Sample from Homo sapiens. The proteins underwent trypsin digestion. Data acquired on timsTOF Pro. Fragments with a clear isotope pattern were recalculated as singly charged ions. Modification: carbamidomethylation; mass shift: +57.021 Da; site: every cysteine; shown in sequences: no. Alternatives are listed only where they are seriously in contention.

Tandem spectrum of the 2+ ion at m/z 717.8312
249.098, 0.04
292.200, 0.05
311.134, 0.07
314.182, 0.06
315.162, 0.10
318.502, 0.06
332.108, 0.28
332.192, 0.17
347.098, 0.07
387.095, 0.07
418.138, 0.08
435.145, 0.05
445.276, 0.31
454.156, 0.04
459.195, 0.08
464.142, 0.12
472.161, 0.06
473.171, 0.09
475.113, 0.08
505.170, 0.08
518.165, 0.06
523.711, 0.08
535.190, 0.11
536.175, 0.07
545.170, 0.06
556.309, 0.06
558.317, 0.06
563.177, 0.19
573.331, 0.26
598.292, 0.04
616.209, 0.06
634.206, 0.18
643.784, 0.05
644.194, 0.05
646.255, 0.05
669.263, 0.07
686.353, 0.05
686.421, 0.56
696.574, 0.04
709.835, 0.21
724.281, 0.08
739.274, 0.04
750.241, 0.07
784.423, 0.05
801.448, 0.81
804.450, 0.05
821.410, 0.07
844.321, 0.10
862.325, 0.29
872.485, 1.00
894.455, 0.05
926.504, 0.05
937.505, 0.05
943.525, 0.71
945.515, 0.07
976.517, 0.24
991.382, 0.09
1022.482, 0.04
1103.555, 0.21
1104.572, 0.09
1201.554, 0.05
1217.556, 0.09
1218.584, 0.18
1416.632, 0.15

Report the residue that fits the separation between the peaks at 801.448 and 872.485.
For a gap of 71.037, the match is alanine (A), with residue mass 71.037.

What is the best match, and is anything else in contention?
SEDCAADLQLQGK
Match confidence: 0.99

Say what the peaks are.
314.182 y3-H2O | 315.162 y3-NH3 | 332.108 b3 | 332.192 y3 | 418.138 internal DCAA | 445.276 y4 | 545.170 b5-H2O | 556.309 y5-NH3 | 563.177 b5 | 573.331 y5 | 616.209 b6-H2O | 634.206 b6 | 686.421 y6 | 784.423 y7-NH3 | 801.448 y7 | 844.321 b8-H2O | 862.325 b8 | 872.485 y8 | 926.504 y9-NH3 | 943.525 y9 | 1103.555 y10 | 1201.554 y11-NH3 | 1218.584 y11

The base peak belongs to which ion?
Peak m/z 872.485 -> y8: the last 8 residues (ADLQLQGK), charge 1+.